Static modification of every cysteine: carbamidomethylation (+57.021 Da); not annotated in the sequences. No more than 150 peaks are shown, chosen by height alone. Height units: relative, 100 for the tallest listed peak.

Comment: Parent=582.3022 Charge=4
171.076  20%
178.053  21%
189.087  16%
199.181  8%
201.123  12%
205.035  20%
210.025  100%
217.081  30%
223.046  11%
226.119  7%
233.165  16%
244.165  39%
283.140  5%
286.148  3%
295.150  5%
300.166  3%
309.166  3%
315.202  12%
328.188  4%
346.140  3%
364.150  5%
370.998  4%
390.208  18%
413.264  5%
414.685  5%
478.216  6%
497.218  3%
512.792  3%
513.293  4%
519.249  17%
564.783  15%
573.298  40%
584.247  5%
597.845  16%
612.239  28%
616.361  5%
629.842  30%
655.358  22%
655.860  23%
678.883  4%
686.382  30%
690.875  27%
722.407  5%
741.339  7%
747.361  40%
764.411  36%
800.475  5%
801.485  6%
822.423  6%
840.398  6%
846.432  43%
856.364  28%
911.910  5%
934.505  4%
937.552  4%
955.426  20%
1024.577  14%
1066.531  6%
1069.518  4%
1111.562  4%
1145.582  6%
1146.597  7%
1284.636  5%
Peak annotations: 286.148 [y2-NH3]; 300.166 [internal GNK]; 328.188 [internal VDL]; 346.140 [b6-H2O(2+)]; 390.208 [y3]; 478.216 [b8(2+)]; 519.249 [y4]; 564.783 [y10-NH3(2+)]; 573.298 [y10(2+)]; 584.247 [a5]; 612.239 [b5]; 629.842 [y11(2+)]; 686.382 [y12(2+)]; 741.339 [internal PDHFPF]; 747.361 [y6]; 846.432 [y7]; 856.364 [b7]; 955.426 [b8]; 1145.582 [y10]
Proposed peptide: DPDHFPFVLLGNKVDLESQR, strong, 90%
Modifications: none
Elemental formula: C105H160N28O32
Monoisotopic mass: 2325.1753 Da
Intensity explained: 38%
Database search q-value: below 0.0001
Protein match: Ras-related protein Rab-7a (rab-7, Q23146)
Residues: 115-134
Taxon: Caenorhabditis elegans
Another precursor seems to contribute: TDFADGISHALTSIAPK, 3+, precursor 581.97. Ions: 217.081 [b2]; 244.165 [y2]; 315.202 [y3]; 364.150 [b3]; 616.361 [y6]; 1024.577 [y10]

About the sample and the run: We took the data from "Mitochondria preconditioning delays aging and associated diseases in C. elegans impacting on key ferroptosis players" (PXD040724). Organism: Caenorhabditis elegans. The study asks whether mild iron depletion, through frataxin silencing or the iron chelator bipyridine, protects C. elegans against hypoxia-, age- and proteotoxicity-induced neuromuscular decline, possibly by counteracting ferroptosis. Proteomics of worm lysates was used to examine the mechanism. Sample details: material: whole worms; extract: tryptic digest of worm lysate. Digestion enzyme: trypsin. Spectrometer: Q Exactive.